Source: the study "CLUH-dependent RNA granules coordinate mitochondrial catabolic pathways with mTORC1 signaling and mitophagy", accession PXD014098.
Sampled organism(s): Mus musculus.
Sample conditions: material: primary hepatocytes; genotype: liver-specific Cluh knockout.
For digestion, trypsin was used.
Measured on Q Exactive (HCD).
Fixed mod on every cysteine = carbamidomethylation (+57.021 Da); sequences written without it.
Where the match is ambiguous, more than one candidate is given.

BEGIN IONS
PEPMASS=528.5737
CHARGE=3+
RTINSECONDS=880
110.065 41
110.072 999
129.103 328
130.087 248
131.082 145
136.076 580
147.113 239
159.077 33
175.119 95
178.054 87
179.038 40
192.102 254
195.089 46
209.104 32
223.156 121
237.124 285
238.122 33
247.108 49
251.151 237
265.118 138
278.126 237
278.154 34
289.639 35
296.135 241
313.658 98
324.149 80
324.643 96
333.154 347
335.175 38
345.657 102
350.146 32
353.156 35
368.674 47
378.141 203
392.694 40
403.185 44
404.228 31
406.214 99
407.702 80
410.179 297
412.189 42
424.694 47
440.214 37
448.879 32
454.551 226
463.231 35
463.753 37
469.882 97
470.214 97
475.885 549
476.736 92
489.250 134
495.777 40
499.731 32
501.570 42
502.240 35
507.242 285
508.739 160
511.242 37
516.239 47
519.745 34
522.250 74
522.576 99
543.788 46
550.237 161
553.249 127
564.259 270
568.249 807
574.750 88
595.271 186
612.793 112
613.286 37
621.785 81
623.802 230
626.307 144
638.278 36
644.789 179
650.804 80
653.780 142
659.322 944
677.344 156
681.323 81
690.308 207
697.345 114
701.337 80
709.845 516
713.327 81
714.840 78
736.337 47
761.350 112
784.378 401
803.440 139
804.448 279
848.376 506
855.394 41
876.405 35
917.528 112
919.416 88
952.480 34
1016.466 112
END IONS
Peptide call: SAHGTNPASAHM(ox)AGMK 0.99
Elemental formula: C63H102N22O22S2
Mass error: +0.8 ppm
Share of listed intensity explained: 57%
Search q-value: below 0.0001
Protein match: Glycine dehydrogenase (decarboxylating), mitochondrial (Gldc, Q91W43)
Organism: Mus musculus
Precursor neutral mass: 1582.699 Da
Residues whose order the peaks leave open: S1-A2, T5-N6
Ions assigned:
ion	m/z
Imm-H	110.07
y(1)-H2O	129.10
y(1)-NH3	130.09
a(2)	131.08
y(1)	147.11
b(2)	159.08
b(3)-H2O	278.13
y(2)	278.15
b(3)	296.14
y(6)-CH4SO 2+	313.66
b(7)-H2O 2+	324.15
b(7)-NH3 2+	324.64
b(7) 2+	333.15
y(3)	335.18
y(6) 2+	345.66
b(4)	353.16
b(8) 2+	368.67
y(8)-CH4SO 2+	392.69
b(9)-H2O 2+	403.19
y(4)	406.21
int HGTN	410.18
b(9) 2+	412.19
y(8) 2+	424.69
y(14) 3+	475.89
y(10)-CH4SO 2+	476.74
y(5)-CH4SO	489.25
y(10)-H2O 2+	499.73
p-CH4SO 3+	507.24
y(10) 2+	508.74
b(11) 2+	516.24
p-H2O 3+	522.58
b(6)-H2O	550.24
y(5)	553.25
b(6)	568.25
y(13)-CH4SO 2+	612.79
y(6)-CH4SO	626.31
y(13) 2+	644.79
b(14) 2+	653.78
y(14)-CH4SO 2+	681.32
y(6)	690.31
y(7)-CH4SO	697.35
y(14) 2+	713.33
b(8)	736.34
y(7)	761.35
y(8)-CH4SO	784.38
y(8)	848.38
b(10)-H2O	876.41
y(9)	919.42
y(10)	1016.47